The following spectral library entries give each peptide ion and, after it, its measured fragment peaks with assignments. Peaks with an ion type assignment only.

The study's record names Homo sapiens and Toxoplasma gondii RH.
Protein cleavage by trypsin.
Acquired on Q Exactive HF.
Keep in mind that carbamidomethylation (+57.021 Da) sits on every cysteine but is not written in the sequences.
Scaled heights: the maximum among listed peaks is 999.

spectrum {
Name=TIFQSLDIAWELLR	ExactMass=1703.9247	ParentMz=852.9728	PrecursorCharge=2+
# m/z,RelativeIntensity,ion
120.08,36,Imm-F
175.12,18,y_1
187.14,50,a_2
197.13,10,b_2-H2O
215.14,32,b_2
261.16,11,int(IF)
276.14,26,int(FQ)
300.16,11,int(DIA)
345.15,17,int(FQS-H2O)
363.17,14,int(FQS)
401.29,16,y_3
530.33,32,y_4
716.41,96,y_5
787.45,215,y_6
900.53,253,y_7
1015.56,380,y_8
1128.64,233,y_9
1215.68,999,y_10
1326.71,153,y_11-NH3
1490.81,300,y_12
}
Match confidence: 0.99

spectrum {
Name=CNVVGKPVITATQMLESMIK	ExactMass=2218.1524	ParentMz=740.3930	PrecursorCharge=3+
# m/z,RelativeIntensity,ion
129.10,41,y_1-H2O
169.13,39,int(PV-CO)
186.12,53,int(GK)
197.13,54,int(PV)
230.11,33,int(TQ)
258.05,55,b_2-NH3
260.20,48,y_2
275.08,310,b_2
310.21,61,int(PVI)
346.16,116,a_3
357.12,34,b_3-NH3
374.15,493,b_3
391.24,39,y_3
411.26,28,int(PVIT)
473.22,162,b_4
478.27,246,y_4
502.23,25,int(QMLE)
513.22,24,b_5-NH3
525.79,33,b_10-H2O 2+
534.79,32,b_10 2+
589.30,28,y_5-H2O
607.31,235,y_5
611.84,61,b_12-H2O 2+
641.31,46,b_6-NH3
658.34,51,b_6
720.40,540,y_6
755.39,32,b_7
772.42,52,y_14-H2O 2+
837.43,130,b_8-NH3
851.44,845,y_7
854.45,261,b_8
962.47,359,y_8-NH3
967.54,167,b_9
979.49,417,y_8
1080.54,878,y_9
1133.57,122,y_10-H2O
1151.59,669,y_10
1234.61,186,y_11-H2O
1252.63,999,y_11
1365.71,366,y_12
1543.82,248,y_14-H2O
1561.84,967,y_14
}
Match confidence: 0.99

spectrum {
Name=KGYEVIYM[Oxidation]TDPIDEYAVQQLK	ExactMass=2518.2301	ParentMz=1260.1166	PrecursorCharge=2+
# m/z,RelativeIntensity,ion
257.13,22,int(QQ)
260.20,26,y_2
326.17,30,int(DPI)
349.19,28,b_3
350.13,35,int(GYE)
388.26,31,y_3
392.18,27,int(YEV)
449.20,45,int(GYEV)
460.22,44,b_4-H2O
478.23,49,b_4
499.29,92,y_4-NH3
516.31,144,y_4
549.30,115,a_5
577.30,203,b_5
615.38,171,y_5
662.39,158,a_6
686.42,111,y_6
690.39,346,b_6
849.48,98,y_7
853.44,194,b_7
978.53,232,y_8
1000.48,159,b_8
1093.53,123,y_9
1189.61,200,y_10-NH3
1216.55,585,b_10
1303.69,999,y_11
}
Match confidence: 0.90

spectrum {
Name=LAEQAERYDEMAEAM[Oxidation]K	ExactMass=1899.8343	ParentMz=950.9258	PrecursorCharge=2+
# m/z,RelativeIntensity,ion
230.15,19,y_2-CH4SO
294.15,32,y_2
301.19,30,y_3-CH4SO
365.19,23,y_3
603.28,88,b_10 2+
632.31,21,y_6-CH4SO
668.80,36,b_11 2+
704.33,29,b_12 2+
768.84,42,b_13 2+
798.41,24,b_7
918.93,999,precursor-CH4SO 2+
961.47,44,b_8
1076.51,264,b_9
1205.54,397,b_10
1336.60,218,b_11
1379.63,145,a_12
1407.62,273,b_12
1508.67,221,a_13
1536.67,587,b_13
1579.72,146,a_14
1607.70,402,b_14
}
Match confidence: 0.98

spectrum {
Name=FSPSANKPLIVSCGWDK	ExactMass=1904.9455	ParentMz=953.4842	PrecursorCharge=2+
# m/z,RelativeIntensity,ion
243.15,11,int(NK)
262.14,10,y_2
324.23,10,int(PLI)
370.17,38,int(PSAN)
448.22,11,y_3
472.22,13,b_5-H2O
498.27,59,int(PSANK)
505.24,37,y_4
587.25,14,b_6-NH3
651.85,12,y_11 2+
665.27,48,y_5
744.38,11,y_13 2+
752.30,184,y_6
827.92,43,y_15-NH3 2+
836.43,190,y_15 2+
851.37,154,y_7
879.95,46,y_16 2+
964.46,77,y_8
1077.54,58,y_9
1156.58,50,y_10-H2O
1174.60,999,y_10
1302.69,120,y_11
1416.74,128,y_12
1487.77,42,y_13
}
Match confidence: 0.99